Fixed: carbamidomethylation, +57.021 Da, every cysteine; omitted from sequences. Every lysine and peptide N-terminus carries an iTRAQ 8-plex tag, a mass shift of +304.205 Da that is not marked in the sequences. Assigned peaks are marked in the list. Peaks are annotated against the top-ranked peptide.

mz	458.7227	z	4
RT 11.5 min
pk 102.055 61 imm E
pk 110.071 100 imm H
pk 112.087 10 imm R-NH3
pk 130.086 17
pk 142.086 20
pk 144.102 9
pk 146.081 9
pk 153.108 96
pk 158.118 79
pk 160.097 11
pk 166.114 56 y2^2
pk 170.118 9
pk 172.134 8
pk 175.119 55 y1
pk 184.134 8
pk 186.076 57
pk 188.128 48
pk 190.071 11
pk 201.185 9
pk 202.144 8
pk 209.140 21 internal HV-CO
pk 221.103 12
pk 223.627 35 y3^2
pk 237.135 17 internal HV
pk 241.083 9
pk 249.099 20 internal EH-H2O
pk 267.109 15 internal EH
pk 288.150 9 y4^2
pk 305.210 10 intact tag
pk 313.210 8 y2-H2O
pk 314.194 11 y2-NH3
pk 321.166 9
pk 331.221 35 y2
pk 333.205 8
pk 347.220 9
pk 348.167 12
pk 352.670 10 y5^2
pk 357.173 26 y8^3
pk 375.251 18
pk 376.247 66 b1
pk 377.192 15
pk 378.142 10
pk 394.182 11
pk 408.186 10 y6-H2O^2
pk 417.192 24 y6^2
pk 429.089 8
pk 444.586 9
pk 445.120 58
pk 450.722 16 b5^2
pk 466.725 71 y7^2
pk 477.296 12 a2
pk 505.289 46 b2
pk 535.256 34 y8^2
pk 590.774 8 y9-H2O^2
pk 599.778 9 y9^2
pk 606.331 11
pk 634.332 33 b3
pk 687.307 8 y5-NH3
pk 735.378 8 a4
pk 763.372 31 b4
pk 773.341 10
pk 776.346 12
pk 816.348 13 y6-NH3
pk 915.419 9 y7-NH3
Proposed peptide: AEEEHVEEEDRR (99%)
Theoretical neutral mass: 1830.8651 Da | Error: -1.8 ppm | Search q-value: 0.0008

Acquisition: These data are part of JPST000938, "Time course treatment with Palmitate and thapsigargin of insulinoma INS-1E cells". Organism: Rattus rattus. Recorded for this sample: material: INS-1E insulinoma cells; strain: INS-1E. Digestion of the proteins employed trypsin. Acquired on LTQ Orbitrap Velos with HCD.